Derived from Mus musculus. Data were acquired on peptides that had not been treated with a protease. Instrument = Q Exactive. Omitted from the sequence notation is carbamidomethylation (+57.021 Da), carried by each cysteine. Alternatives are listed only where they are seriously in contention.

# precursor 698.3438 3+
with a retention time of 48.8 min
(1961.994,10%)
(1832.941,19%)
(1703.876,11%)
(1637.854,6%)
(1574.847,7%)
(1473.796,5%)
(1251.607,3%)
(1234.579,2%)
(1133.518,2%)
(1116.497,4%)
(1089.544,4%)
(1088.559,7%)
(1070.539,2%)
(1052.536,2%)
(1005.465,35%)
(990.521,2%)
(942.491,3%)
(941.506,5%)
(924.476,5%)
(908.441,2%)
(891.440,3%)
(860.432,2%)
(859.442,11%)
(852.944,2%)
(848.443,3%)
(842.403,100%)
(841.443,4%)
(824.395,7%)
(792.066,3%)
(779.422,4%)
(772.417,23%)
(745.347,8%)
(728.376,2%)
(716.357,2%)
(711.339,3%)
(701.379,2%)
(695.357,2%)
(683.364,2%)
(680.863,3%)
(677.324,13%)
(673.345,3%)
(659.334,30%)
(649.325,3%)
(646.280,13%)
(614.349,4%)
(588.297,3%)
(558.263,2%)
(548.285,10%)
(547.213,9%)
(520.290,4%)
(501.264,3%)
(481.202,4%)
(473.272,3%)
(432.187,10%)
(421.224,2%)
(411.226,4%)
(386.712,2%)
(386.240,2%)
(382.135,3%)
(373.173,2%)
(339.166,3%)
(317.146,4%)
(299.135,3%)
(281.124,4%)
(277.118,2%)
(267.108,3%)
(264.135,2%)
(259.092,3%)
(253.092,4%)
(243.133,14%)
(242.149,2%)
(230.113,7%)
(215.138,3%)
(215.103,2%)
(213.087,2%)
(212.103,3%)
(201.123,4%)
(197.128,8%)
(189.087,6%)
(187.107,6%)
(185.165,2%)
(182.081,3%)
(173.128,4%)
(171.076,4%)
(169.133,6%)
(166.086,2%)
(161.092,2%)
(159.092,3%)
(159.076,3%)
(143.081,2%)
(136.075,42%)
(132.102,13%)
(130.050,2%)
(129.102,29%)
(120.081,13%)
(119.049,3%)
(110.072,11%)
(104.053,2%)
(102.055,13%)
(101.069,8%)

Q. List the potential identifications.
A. SAKVSDAISTQYPVVDHEF (99%)

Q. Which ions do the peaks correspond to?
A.
y1+ 166.086
y3+ 432.187
y4+ 547.213
y5+ 646.280
y6+ 745.347
y6++ 373.173
y7+ 842.403
y8+ 1005.465
y9+ 1133.518
y10+ 1234.579
b2+ 159.076
b4+ 386.240
b5+ 473.272
b6+ 588.297
b7+ 659.334
b8+ 772.417
b8++ 386.712
b9+ 859.442
b11+ 1088.559
b12+ 1251.607
y2-H2O+ 277.118
y7-H2O+ 824.395
y9-NH3+ 1116.497
y9-H2O++ 558.263
b9-H2O+ 841.443
b9-H2O++ 421.224
b10-H2O+ 942.491
b11-H2O+ 1070.539
b17-NH3++ 891.440
ST-CO internal 161.092
PV-CO internal 169.133
ST-H2O internal 171.076
IS-CO internal 173.128
VS internal 187.107
ST internal 189.087
PV internal 197.128
IS internal 201.123
TQ-H2O internal 212.103
VD internal 215.103
TQ internal 230.113
DH internal 253.092
HE internal 267.108
STQ-H2O internal 299.135
STQ internal 317.146
DHE internal 382.135
VDHE internal 481.202
PVVDH internal 548.285
PVVDHE internal 677.324
immonium Q 101.069
immonium E 102.055
immonium H 110.072
immonium F 120.081
immonium Y 136.075

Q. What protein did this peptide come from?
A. Succinate dehydrogenase [ubiquinone] flavoprotein subunit, mitochondrial (Sdha, Q8K2B3), residues 44 to 62.